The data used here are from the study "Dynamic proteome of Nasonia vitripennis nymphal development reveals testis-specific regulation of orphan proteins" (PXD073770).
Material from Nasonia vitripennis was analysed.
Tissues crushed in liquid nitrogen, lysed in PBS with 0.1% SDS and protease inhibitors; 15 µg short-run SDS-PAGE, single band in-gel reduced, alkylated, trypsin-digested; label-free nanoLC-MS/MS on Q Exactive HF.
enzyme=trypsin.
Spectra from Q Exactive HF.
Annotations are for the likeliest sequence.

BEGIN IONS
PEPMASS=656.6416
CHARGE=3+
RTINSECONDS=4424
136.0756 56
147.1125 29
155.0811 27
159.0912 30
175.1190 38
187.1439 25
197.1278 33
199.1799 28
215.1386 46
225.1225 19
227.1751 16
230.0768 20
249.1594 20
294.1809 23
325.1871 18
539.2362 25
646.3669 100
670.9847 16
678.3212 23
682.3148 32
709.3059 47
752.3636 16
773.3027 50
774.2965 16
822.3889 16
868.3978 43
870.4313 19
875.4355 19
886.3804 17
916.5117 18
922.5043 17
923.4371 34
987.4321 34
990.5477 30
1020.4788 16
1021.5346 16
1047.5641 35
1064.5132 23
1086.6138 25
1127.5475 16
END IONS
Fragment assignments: 175.1190 is y1+, 539.2362 is y4+, 773.3027 is y6+, 886.3804 is y7+, 987.4321 is y8+, 682.3148 is b6+, 868.3978 is b7+, 709.3059 is y6-CH4SO+, 822.3889 is y7-CH4SO+, 923.4371 is y8-CH4SO+, 1064.5132 is b9-H2O+, 159.0912 is W immonium
Proposed peptides:
  DVTHTQWITISM[+15.9949]FGC[+57.0215]R	good
Elemental formula: C85H130N24O26S2
Theoretical neutral mass: 1966.9030 Da
Bonds covered: 7 of 15
Neutral mass: 1966.903 Da
Order not fixed by the main ion series: D1-Q6, S11-M12, F13-C15